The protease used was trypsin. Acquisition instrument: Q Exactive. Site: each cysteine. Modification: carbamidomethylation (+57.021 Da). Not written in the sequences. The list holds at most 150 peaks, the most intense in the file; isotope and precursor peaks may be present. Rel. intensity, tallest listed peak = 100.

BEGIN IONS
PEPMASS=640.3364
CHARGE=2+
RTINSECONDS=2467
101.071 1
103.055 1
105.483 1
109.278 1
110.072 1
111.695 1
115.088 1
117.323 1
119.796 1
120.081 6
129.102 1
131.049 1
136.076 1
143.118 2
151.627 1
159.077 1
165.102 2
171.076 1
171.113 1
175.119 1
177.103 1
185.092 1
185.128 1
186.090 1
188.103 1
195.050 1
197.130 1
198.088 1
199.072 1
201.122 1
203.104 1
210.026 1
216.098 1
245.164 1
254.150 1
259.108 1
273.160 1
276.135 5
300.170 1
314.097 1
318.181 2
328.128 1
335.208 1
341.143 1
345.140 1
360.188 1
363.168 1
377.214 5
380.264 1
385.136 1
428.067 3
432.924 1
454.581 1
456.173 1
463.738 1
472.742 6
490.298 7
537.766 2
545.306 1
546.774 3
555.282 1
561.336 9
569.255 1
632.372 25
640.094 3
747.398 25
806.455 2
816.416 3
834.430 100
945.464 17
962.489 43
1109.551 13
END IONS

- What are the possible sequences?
  GLFQSDAALTTR 0.99

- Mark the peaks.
  Imm-Q at 101.07; Imm-F at 120.08; a2 at 143.12; b2 at 171.11; y1 at 175.12; TT-H2O internal at 185.09; AL internal at 185.13; QS-CO internal at 188.10; QS-H2O internal at 198.09; TT internal at 203.10; QS internal at 216.10; FQ internal at 276.14; b3-H2O at 300.17; b3 at 318.18; SDAA internal at 345.14; y3-NH3 at 360.19; FQS internal at 363.17; y3 at 377.21; y9-H2O 2+ at 472.74; y4 at 490.30; y10-NH3 2+ at 546.77; y10 2+ at 555.28; y5 at 561.34; y6 at 632.37; y7 at 747.40; y8-H2O at 816.42; y8 at 834.43; y9-NH3 at 945.46; y9 at 962.49; y10 at 1109.55